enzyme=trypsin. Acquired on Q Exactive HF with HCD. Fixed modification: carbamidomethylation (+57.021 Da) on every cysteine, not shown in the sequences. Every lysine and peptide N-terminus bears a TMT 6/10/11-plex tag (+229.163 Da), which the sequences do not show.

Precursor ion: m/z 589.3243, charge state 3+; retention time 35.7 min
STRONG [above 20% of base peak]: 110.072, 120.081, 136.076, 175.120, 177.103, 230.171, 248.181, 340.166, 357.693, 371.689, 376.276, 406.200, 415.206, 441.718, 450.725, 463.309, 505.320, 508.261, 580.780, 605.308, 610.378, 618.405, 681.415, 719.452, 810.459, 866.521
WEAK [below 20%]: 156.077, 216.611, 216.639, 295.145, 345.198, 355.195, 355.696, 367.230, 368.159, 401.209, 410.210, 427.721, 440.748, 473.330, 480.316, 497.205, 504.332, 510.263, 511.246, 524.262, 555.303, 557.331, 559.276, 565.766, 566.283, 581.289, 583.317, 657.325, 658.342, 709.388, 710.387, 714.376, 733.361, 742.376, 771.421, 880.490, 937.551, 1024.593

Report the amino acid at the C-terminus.
Residue: lysine (K).

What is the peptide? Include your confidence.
{"DYPHSAFTLEK": "very strong, 99%"}

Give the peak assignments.
110.07 imm. H, 120.08 imm. F, 136.08 imm. Y, 230.17 cleaved tag, 345.20 b1, 371.69 b4 2+, 376.28 y1, 406.20 b5-H2O 2+, 415.21 b5 2+, 441.72 b6-H2O 2+, 450.73 b6 2+, 505.32 y2, 508.26 b2, 524.26 b7 2+, 583.32 prec-H2O 3+, 605.31 b3, 618.41 y3, 714.38 a4, 719.45 y4, 742.38 b4, 866.52 y5, 937.55 y6, 1024.59 y7

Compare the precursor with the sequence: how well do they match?
Compared with the calculated m/z (589.3224), the error amounts to +3.3 ppm.

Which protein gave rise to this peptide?
NGFI-A-binding protein 1 (Nab1, Q62722), residues 464 to 474.

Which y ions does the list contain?
y1, y2, y3, y4, y5, y6 and y7.

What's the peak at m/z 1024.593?
The ion at m/z 1024.593 is y7, corresponding to the last 7 residues (SAFTLEK), charge 1+.